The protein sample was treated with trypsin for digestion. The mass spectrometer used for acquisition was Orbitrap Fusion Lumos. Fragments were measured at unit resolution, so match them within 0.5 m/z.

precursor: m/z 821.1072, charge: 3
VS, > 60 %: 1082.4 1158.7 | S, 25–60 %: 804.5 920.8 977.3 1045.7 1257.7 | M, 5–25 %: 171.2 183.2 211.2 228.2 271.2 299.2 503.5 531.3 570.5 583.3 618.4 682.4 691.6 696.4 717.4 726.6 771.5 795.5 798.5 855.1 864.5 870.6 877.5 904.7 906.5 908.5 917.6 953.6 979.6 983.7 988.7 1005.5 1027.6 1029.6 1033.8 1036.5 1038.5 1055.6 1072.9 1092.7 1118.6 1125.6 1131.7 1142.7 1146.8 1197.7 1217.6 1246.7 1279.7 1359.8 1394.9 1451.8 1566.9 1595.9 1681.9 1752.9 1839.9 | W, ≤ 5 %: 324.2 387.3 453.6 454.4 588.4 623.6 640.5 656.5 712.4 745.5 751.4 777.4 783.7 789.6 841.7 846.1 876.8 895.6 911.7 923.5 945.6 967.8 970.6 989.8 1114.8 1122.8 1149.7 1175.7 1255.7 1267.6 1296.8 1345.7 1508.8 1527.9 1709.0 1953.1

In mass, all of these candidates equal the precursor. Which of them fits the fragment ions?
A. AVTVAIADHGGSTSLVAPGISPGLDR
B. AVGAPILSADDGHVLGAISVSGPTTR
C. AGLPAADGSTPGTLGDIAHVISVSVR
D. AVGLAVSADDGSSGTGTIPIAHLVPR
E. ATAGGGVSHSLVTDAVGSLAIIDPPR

Select B (AVGAPILSADDGHVLGAISVSGPTTR).

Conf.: 99%
Peak identities:
171.2  b2
228.2  b3
271.2  a4
299.2  b4
531.3  y5
618.4  y6
691.6  b8-H2O
717.4  y7
726.6  y15++
804.5  y8
841.7  y17++
895.6  b10
917.6  y9
920.8  y19++
970.6  y10-H2O
977.3  y20++
988.7  y10
989.8  y10 M+1
1027.6  y11-H2O
1033.8  y21++
1045.7  y11
1082.4  y22++
1158.7  y12
1257.7  y13
1394.9  y14
1451.8  y15
1566.9  y16
1681.9  y17
1752.9  y18
1839.9  y19
1953.1  y20